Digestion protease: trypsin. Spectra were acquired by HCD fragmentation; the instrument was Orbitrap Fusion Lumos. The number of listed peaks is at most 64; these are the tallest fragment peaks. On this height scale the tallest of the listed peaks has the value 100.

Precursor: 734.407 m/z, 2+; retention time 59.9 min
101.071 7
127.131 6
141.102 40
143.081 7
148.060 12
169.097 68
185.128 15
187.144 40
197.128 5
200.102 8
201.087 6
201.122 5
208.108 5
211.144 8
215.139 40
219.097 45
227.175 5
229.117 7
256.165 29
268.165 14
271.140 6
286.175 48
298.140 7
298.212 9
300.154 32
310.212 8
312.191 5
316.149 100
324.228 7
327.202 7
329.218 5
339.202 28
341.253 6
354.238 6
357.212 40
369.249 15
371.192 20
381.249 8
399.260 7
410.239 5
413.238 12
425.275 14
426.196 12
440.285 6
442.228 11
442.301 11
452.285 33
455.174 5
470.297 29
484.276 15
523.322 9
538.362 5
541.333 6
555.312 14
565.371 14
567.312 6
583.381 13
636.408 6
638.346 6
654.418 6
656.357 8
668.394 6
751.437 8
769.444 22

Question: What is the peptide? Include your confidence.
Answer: {"TLAALLADIAAQPAE": "99%"}

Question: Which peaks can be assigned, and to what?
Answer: 101.07 = Q immonium; 141.10 = PA-CO internal; 143.08 = AA internal; 148.06 = y(1); 169.10 = PA internal; 185.13 = LA internal; 187.14 = a(2); 197.13 = b(2)-H2O; 200.10 = AQ internal; 201.09 = y(2)-H2O; 201.12 = DI-CO internal; 215.14 = b(2); 219.10 = y(2); 227.18 = LL internal; 229.12 = DI internal; 256.17 = LAA internal; 268.17 = b(3)-H2O; 271.14 = AAQ internal; 286.18 = b(3); 298.14 = y(3)-H2O; 298.21 = ALL internal; 300.15 = LAD internal; 316.15 = y(3); 329.22 = a(4); 339.20 = b(4)-H2O; 357.21 = b(4); 369.25 = LAAL internal; 371.19 = ADIA internal; 413.24 = LLAD internal; 426.20 = y(4)-H2O; 442.30 = a(5); 452.29 = b(5)-H2O; 470.30 = b(5); 565.37 = b(6)-H2O; 583.38 = b(6); 636.41 = b(7)-H2O; 654.42 = b(7); 751.44 = b(8)-H2O; 769.44 = b(8)

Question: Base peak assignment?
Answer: m/z 316.149, ion y(3), the last 3 residues (PAE), charge 1+.

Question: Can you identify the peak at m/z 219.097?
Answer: m/z: 219.097 | Ion: y(2) | Description: the last 2 residues (AE), charge 1+